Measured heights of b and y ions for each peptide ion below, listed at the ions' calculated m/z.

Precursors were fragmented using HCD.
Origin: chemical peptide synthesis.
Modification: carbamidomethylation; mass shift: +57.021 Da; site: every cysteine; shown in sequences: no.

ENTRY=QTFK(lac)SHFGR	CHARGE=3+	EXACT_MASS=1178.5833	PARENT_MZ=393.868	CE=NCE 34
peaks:
- 175.12 (0.692) y1
- 190.11 (0.009) y3^2
- 230.11 (0.023) b2
- 232.14 (0.331) y2
- 258.64 (0.351) y4^2
- 302.15 (0.206) y5^2
- 379.21 (1.000) y3
- 402.21 (0.311) y6^2
- 475.75 (0.083) y7^2
- 516.27 (0.423) y4
- 526.27 (0.019) y8^2
- 603.30 (0.927) y5
- 803.42 (0.261) y6
- 950.48 (0.023) y7
$$$$

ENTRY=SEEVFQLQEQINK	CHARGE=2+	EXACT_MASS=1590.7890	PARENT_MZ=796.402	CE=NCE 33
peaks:
- 147.11 (0.161) y1
- 217.08 (0.933) b2
- 261.16 (0.305) y2
- 346.12 (1.000) b3
- 374.24 (0.141) y3
- 445.19 (0.241) b4
- 502.30 (0.197) y4
- 592.26 (0.054) b5
- 631.34 (0.262) y5
- 759.40 (0.256) y6
- 833.40 (0.161) b7
- 872.48 (0.447) y7
- 1000.54 (0.244) y8
- 1147.61 (0.585) y9
- 1246.68 (0.167) y10
- 1375.72 (0.078) y11
$$$$

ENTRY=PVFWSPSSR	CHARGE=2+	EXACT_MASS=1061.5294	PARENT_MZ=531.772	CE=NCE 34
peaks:
- 175.12 (0.138) y1
- 197.13 (0.405) b2
- 262.15 (0.007) y2
- 344.20 (0.104) b3
- 349.18 (0.006) y3
- 446.24 (0.180) y4
- 530.28 (0.012) b4
- 533.27 (0.326) y5
- 719.35 (0.417) y6
- 866.42 (1.000) y7
- 965.48 (0.201) y8
$$$$

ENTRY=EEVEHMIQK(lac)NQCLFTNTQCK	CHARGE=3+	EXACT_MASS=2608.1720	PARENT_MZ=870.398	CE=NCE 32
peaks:
- 147.11 (0.276) y1
- 259.09 (0.076) b2
- 435.20 (0.009) y3
- 449.71 (0.036) y7^2
- 487.20 (0.067) b4
- 536.25 (0.045) y4
- 598.78 (0.068) b9^2
- 624.26 (0.170) b5
- 655.81 (0.009) b10^2
- 707.32 (0.155) y11^2
- 719.84 (0.072) b11^2
- 755.30 (0.155) b6
- 799.85 (0.047) b12^2
- 807.37 (0.008) y12^2
- 868.39 (0.258) b7
- 871.40 (0.041) y13^2
- 927.95 (1.000) y14^2
- 980.45 (0.022) b15^2
- 996.45 (0.273) b8
- 1152.03 (0.031) b18^2
- 1196.56 (0.218) b9
- 1240.57 (0.016) y19^2
- 1310.60 (0.041) b10
- 1438.66 (0.039) b11
$$$$

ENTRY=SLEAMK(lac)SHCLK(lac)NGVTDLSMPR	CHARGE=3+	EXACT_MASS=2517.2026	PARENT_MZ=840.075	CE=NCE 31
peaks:
- 175.12 (0.473) y1
- 201.12 (0.622) b2
- 272.17 (1.000) y2
- 302.17 (0.066) y5^2
- 330.17 (0.286) b3
- 401.20 (0.430) b4
- 403.21 (0.241) y3
- 410.20 (0.027) b7^2
- 410.21 (0.027) y7^2
- 490.24 (0.296) y4
- 532.24 (0.068) b5
- 545.27 (0.161) y10^2
- 603.33 (0.241) y5
- 718.36 (0.139) y6
- 781.89 (0.105) y13^2
- 800.88 (0.093) b13^2
- 819.39 (0.692) b7
- 819.40 (0.692) y7
- 900.93 (0.025) b15^2
- 918.47 (0.073) y8
- 975.49 (0.447) y9
- 1089.54 (0.349) y10
- 1095.03 (0.023) y18^2
- 1124.03 (0.304) b19^2
- 1229.57 (0.014) b10
- 1289.65 (0.113) y11
- 1402.74 (0.043) y12
$$$$

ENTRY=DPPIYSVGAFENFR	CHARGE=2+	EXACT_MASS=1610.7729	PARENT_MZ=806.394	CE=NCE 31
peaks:
- 175.12 (0.994) y1
- 213.09 (0.599) b2
- 310.14 (0.968) b3
- 322.19 (0.035) y2
- 423.22 (0.273) b4
- 436.23 (0.127) y3
- 565.27 (0.105) y4
- 586.29 (0.186) b5
- 595.29 (0.010) y10^2
- 673.32 (0.068) b6
- 700.35 (0.099) y12^2
- 712.34 (0.094) y5
- 748.88 (0.217) y13^2
- 772.39 (0.049) b7
- 783.38 (0.072) y6
- 829.41 (0.022) b8
- 840.40 (0.844) y7
- 900.45 (0.018) b9
- 939.47 (0.409) y8
- 1026.50 (1.000) y9
- 1047.51 (0.009) b10
- 1176.56 (0.010) b11
- 1189.56 (0.967) y10
- 1302.65 (0.221) y11
- 1399.70 (0.722) y12
- 1437.67 (0.004) b13
$$$$

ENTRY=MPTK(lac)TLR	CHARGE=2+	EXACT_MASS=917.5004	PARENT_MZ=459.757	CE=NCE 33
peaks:
- 175.12 (0.273) y1
- 229.10 (0.030) b2
- 288.20 (0.084) y2
- 295.19 (0.017) y4^2
- 330.15 (0.033) b3
- 345.71 (0.040) y5^2
- 389.25 (0.350) y3
- 394.24 (0.811) y6^2
- 530.26 (0.006) b4
- 589.37 (0.333) y4
- 631.31 (0.005) b5
- 690.41 (0.809) y5
- 787.47 (1.000) y6
$$$$

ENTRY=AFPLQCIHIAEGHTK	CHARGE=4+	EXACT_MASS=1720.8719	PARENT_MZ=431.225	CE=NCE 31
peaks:
- 147.11 (0.612) y1
- 219.11 (0.575) b2
- 221.62 (0.220) y4^2
- 248.16 (0.389) y2
- 316.17 (0.136) b3
- 385.22 (0.045) y3
- 442.24 (0.130) y4
- 469.58 (0.065) y12^3
- 501.93 (0.700) y13^3
- 503.28 (0.164) y9^2
- 571.28 (0.172) y5
- 576.31 (0.117) b10^2
- 583.29 (0.240) y10^2
- 642.32 (0.437) y6
- 647.32 (1.000) y11^2
- 703.86 (0.210) y12^2
- 755.40 (0.190) y7
- 892.46 (0.144) y8
- 967.48 (0.024) b8
- 1165.58 (0.060) y10
$$$$

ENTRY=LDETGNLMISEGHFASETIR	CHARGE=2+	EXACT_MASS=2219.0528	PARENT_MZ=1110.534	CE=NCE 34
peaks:
- 175.12 (1.000) y1
- 229.12 (0.380) b2
- 288.20 (0.152) y2
- 358.16 (0.177) b3
- 389.25 (0.222) y3
- 605.33 (0.208) y5
- 630.27 (0.201) b6
- 676.36 (0.208) y6
- 743.36 (0.164) b7
- 823.43 (0.278) y7
- 960.49 (0.117) y8
- 1017.51 (0.489) y9
- 1146.55 (0.193) y10
- 1233.59 (0.870) y11
- 1346.67 (0.386) y12
- 1477.71 (0.324) y13
$$$$

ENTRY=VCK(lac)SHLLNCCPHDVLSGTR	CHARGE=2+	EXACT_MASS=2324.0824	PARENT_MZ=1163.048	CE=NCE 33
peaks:
- 175.12 (0.296) y1
- 276.17 (0.076) y2
- 333.19 (0.176) y3
- 420.22 (0.380) y4
- 533.30 (0.363) y5
- 632.37 (1.000) y6
- 747.40 (0.272) y7
- 981.51 (0.760) y9
- 1415.62 (0.371) y12
$$$$

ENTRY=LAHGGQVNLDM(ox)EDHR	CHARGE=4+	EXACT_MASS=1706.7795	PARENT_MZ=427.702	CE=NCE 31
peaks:
- 156.59 (0.010) y2^2
- 161.60 (0.001) b3^2
- 175.12 (0.076) y1
- 186.09 (0.011) y4^3
- 218.62 (0.001) b5^2
- 282.65 (0.006) b6^2
- 312.18 (0.107) y2
- 322.19 (0.018) b3
- 349.15 (0.001) y8^3
- 352.15 (0.055) y5^2
- 379.21 (0.023) b4
- 382.17 (0.008) y9^3
- 389.20 (0.006) b8^2
- 409.66 (0.025) y6^2
- 427.20 (1.000) y3
- 436.23 (0.012) b5
- 466.20 (0.033) y7^2
- 503.26 (0.002) b10^2
- 508.56 (0.002) y13^3
- 523.22 (0.016) y8^2
- 532.24 (0.002) y14^3
- 556.25 (0.020) y4
- 564.29 (0.130) b6
- 572.76 (0.008) y9^2
- 641.30 (0.001) b12^2
- 663.36 (0.011) b7
- 693.81 (0.001) y12^2
- 703.28 (0.017) y5
- 762.34 (0.001) y13^2
- 777.40 (0.002) b8
- 818.31 (0.035) y6
- 931.39 (0.007) y7
- 1045.44 (0.001) y8
$$$$

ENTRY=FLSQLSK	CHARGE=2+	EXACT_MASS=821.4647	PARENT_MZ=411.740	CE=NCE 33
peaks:
- 147.11 (0.215) y1
- 234.14 (0.577) y2
- 261.16 (0.101) b2
- 347.23 (0.420) y3
- 475.29 (0.053) y4
- 562.32 (1.000) y5
- 675.40 (0.308) y6
$$$$

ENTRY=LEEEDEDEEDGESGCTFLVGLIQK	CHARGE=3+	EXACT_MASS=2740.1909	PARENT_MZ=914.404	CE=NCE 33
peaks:
- 147.11 (0.441) y1
- 243.13 (0.344) b2
- 275.17 (0.427) y2
- 372.18 (0.141) b3
- 388.26 (0.399) y3
- 501.22 (0.249) b4
- 501.34 (0.147) y4
- 558.36 (1.000) y5
- 616.25 (0.188) b5
- 657.43 (0.771) y6
- 745.29 (0.146) b6
- 770.51 (0.542) y7
- 860.32 (0.228) b7
- 917.58 (0.393) y8
- 989.36 (0.152) b8
- 1018.63 (0.307) y9
- 1118.40 (0.110) b9
- 1178.66 (0.126) y10
- 1233.43 (0.078) b10
- 1235.68 (0.200) y11
- 1322.71 (0.148) y12
- 1419.49 (0.079) b12
$$$$

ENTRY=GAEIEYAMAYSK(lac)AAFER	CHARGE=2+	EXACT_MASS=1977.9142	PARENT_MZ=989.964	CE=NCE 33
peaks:
- 129.07 (0.474) b2
- 175.12 (0.842) y1
- 258.11 (1.000) b3
- 304.16 (0.130) y2
- 371.19 (0.259) b4
- 451.23 (0.164) y3
- 500.24 (0.127) b5
- 522.26 (0.216) y8^2
- 522.27 (0.216) y4
- 593.30 (0.347) y5
- 793.42 (0.208) y6
- 880.45 (0.442) y7
- 1043.52 (0.525) y8
- 1114.55 (0.711) y9
- 1245.59 (0.272) y10
- 1316.63 (0.330) y11
- 1479.69 (0.162) y12
- 1721.82 (0.173) y14
$$$$